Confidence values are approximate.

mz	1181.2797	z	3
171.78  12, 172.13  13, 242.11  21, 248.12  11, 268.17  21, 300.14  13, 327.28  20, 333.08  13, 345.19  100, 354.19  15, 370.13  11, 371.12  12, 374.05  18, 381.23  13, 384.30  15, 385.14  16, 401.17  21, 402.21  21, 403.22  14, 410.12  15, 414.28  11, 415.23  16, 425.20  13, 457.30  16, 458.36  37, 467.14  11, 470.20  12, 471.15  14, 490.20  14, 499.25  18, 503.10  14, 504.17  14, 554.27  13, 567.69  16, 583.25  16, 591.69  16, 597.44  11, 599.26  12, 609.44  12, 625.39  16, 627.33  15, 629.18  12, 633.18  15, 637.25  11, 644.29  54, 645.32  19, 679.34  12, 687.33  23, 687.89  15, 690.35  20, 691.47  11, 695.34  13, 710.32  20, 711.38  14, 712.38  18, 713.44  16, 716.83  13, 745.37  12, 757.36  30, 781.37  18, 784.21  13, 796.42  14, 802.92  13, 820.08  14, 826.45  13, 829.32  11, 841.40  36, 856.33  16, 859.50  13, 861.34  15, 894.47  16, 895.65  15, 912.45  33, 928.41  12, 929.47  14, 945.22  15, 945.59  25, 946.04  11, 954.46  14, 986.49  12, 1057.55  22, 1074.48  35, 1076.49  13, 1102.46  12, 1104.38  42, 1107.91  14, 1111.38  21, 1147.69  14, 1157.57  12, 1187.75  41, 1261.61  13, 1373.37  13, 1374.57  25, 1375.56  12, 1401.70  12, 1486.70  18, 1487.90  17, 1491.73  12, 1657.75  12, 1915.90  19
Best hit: NTGEITELAGC(+57.02)DLLTISPGLLGELESTIGELPTK (99%)
Modified residues: carbamidomethylation on C11; Molecular formula: C153H257N37O56S; Mass error: +1.5 ppm; Cleavages seen: 16 of 33; Protein: Transaldolase (tal, Q119R0); Species: Trichodesmium erythraeum; Neutral mass: 3540.817 Da
Fragment ions: y2 at 248.12 | y3 at 345.19 | b4-NH3 at 385.14 | b4 at 402.21 | y4 at 458.36 | b6-NH3 at 599.26 | y6-NH3 at 627.33 | y6 at 644.29 | y6 isotope at 645.32 | y13++ at 687.33 | b7 at 745.37 | y7 at 757.36 | b8-NH3 or y8-NH3 at 841.40 | y9-NH3 at 928.41 | b9 at 929.47 | y9 at 945.59 | b10 at 986.49 | y10-NH3 at 1057.55 | y10 at 1074.48 | b22-H2O++ at 1104.38 | y11 at 1187.75 | b12 at 1261.61 | b13 at 1374.57 | b13 isotope at 1375.56 | y14 at 1486.70 | y14 isotope at 1487.90

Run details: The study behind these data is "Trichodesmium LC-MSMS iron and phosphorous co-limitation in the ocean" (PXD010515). The biological source of the sample is Trichodesmium erythraeum IMS101. Recorded for this sample: strain: IMS101. The digest was prepared with trypsin. The instrument in this experiment was Orbitrap Fusion. Fragment tolerance: 0.5 m/z.